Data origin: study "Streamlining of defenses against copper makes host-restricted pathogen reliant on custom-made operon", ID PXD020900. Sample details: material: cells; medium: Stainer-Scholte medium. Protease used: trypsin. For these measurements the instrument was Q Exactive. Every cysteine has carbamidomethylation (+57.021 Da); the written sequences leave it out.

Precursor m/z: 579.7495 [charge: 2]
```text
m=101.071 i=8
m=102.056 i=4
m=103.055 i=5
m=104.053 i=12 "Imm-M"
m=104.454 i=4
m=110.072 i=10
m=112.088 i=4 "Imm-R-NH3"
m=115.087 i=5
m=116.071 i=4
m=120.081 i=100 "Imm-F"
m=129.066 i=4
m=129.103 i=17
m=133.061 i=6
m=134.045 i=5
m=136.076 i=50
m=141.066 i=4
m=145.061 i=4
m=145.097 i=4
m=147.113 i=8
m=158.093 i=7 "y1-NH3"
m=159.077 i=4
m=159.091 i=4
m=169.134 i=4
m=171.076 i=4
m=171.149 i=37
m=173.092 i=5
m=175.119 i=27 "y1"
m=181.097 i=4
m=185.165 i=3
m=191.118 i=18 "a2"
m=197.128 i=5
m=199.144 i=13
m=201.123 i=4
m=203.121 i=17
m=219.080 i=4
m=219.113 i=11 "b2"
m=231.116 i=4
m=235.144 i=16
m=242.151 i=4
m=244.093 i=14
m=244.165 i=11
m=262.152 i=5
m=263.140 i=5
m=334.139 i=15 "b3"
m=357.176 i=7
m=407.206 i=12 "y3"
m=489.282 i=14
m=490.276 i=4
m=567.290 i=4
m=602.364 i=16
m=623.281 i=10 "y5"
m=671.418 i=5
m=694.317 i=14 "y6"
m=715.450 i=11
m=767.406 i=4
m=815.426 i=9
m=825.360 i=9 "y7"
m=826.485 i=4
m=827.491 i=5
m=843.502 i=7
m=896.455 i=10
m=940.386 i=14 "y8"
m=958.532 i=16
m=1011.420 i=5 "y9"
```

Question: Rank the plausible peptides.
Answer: FADMATDMTR 99%
Looks chimeric with: VVDQLIVQSR/2 at m/z 578.84, with 199.14 [b2]; 262.15 [y2]; 602.36 [y5]; 715.45 [y6]; 843.50 [y7]; 958.53 [y8]